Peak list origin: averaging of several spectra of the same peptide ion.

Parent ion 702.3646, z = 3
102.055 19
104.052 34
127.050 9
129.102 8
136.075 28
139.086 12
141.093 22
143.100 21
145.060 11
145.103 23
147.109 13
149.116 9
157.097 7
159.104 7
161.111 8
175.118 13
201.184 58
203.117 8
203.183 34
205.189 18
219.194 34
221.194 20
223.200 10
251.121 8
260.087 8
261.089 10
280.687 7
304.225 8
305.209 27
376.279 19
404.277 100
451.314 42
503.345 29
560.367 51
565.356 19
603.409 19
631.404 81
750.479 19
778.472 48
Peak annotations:
451.314: y1 +K[iTRAQ8plex]
565.356: y2 +N
404.277: b1 +[iTRAQ8plex]-V
503.345: b2 +V
560.367: b3 +G
631.404: b4 +A
778.472: b5 +F
376.279: a1
603.409: a4
750.479: a5
127.050: GS-H2O internal
129.102: VG-CO internal
145.060: GS internal
157.097: VG internal
260.087: SGD internal
261.089: ME internal
102.055: imm E
104.052: imm M
305.209: whole tag
Ranked matches: {"[iTRAQ8plex]-VVGAFMEGGSGDENK[iTRAQ8plex]": "99%"}
PTMs: an iTRAQ 8-plex tag on the N-terminus and an iTRAQ 8-plex tag on K15
Matched intensity: 61%
Bonds covered: 7 of 14
Protein match: Monodehydroascorbate reductase 1, peroxisomal (MDAR1, Q9LFA3)
Position in protein: 391-405
Residues the ladder does not order: M6-E13

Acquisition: The sample was sourced from Arabidopsis thaliana. The experiment used HCD for fragmentation.